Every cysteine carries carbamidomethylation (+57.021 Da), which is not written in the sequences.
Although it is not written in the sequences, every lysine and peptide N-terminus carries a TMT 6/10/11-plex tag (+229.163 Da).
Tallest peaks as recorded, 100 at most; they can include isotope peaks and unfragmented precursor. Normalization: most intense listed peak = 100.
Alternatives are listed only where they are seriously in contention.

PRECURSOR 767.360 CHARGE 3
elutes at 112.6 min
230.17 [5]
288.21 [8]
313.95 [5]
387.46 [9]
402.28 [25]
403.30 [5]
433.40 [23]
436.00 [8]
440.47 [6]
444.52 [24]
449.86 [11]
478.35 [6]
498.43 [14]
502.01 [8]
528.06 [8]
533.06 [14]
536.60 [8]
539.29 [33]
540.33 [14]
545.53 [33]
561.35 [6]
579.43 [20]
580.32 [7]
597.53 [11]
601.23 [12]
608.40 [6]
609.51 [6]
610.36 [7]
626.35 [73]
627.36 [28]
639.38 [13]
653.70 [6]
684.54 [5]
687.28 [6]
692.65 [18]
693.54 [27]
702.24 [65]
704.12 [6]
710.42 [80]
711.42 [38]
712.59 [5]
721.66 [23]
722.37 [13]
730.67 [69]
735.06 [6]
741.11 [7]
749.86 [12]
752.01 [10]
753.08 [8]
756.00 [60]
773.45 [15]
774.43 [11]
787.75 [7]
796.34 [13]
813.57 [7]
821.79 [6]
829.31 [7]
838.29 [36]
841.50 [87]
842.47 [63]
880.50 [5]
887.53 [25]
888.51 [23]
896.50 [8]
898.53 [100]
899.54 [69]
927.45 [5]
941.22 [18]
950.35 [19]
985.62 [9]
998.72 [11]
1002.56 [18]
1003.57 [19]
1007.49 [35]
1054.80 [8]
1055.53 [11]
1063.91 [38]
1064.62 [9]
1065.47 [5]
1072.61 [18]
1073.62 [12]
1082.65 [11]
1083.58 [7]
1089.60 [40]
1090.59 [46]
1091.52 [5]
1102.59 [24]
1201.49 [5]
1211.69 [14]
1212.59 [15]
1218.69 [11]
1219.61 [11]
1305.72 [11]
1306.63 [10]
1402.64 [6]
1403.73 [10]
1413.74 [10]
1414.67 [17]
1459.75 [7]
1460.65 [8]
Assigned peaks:
- y2 +LR, 288.21
- y3 +N, 402.28
- y4 +H, 539.29
- y5 +S, 626.35
- y5^2+, 313.95
- y6 +F, 773.45
- y6^2+, 387.46
- y7 +N, 887.53
- y7^2+, 444.52
- y8 +D, 1002.56
- y8^2+, 502.01
- y9 +S, 1089.60
- y9^2+, 545.53
- y10 +E, 1218.69
- y11 +S, 1305.72
- y12 +P, 1402.64
- y12^2+, 702.24
- y13 +G, 1459.75
- y13^2+, 730.67
- y14^2+ +M, 796.34
- y17^2+ +FTM, 985.62
- b2 +TF, 478.35
- b3 +T, 579.43
- b4 +M, 710.42
- b5 +M, 841.50
- b6 +G, 898.53
- b7^2+ +P, 498.43
- b8 +S, 1082.65
- b9 +E, 1211.69
- b11 +SD, 1413.74
- b13^2+ +NF, 838.29
- b15^2+ +SH, 950.35
- b17^2+ +NL, 1063.91
- b3-H2O, 561.35
- b6-H2O, 880.50
- b8-H2O, 1064.62
- b9-H2O^2+, 597.53
- y3 isotope, 403.30
- y4 isotope, 540.33
- b3 isotope, 580.32
- y5 isotope, 627.36
- b4 isotope, 711.42
- b6 isotope, 899.54
- b8-H2O isotope, 1065.47
- b8 isotope, 1083.58
- y11 isotope, 1306.63
- y13 isotope, 1460.65
Putative peptide: TFTMMGPSESDNFSHNLR
Confidence: 0.99
PTMs: only the fixed ones | Calculated monoisotopic mass: 2299.0564 Da | Matched intensity: 61% | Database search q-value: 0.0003

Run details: Sample: Homo sapiens. The sample: run type: fraction series; strain: Jurkat; material: cells; health: T-cell acute lymphoblastic leukemia cell line; time: 4 hours; tmt channels: vehicle (DMSO) x3, ALV1 1 µM, ALV2 1 µM; fraction: 13. The digesting enzyme was trypsin. Spectra were acquired by CID fragmentation; the instrument was Orbitrap Fusion Lumos. Fragment masses are of low resolution, good to about 0.5 m/z.